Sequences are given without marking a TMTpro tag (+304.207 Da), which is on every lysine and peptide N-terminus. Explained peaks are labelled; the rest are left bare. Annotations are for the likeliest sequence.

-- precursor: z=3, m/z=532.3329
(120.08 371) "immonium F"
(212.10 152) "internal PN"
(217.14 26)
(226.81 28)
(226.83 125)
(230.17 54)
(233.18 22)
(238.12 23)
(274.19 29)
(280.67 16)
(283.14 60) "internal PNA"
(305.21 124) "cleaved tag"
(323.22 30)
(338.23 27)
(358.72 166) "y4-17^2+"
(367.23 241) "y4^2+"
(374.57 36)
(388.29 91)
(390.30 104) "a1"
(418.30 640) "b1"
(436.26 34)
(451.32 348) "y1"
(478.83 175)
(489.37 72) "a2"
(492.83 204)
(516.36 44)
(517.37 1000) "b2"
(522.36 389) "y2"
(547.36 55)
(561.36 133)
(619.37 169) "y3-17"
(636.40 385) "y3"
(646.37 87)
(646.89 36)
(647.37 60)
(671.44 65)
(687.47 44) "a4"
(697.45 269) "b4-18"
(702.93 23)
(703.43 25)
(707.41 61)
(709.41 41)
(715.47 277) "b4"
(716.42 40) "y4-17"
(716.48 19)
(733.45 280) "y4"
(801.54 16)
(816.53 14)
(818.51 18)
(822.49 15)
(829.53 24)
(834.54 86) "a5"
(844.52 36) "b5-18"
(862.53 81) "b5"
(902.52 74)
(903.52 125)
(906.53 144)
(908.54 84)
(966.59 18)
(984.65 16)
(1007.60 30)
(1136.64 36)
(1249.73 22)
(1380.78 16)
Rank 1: LVPTFPNAK 0.99
Molecular formula: C63[13C]14H125N13[15N]4O18; Calculated monoisotopic mass: 1593.9740 Da; Intensity explained: 71%; Bond coverage: 7 of 8; Source protein: Putative metal-dependent hydrolase (Bd2896, Q6MJ87); Location: 126-134; Taxon: Bdellovibrio bacteriovorus; Order taken from the database: P3-T4

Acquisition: Sample organism: Bdellovibrio bacteriovorus HD100. The sample: strain: HD100 and K-12 MG1655; material: cell pellet; genotype: wild type; medium: Ca/HEPES buffer. Peptides were generated by digestion with trypsin. MS instrument: Orbitrap Fusion Lumos.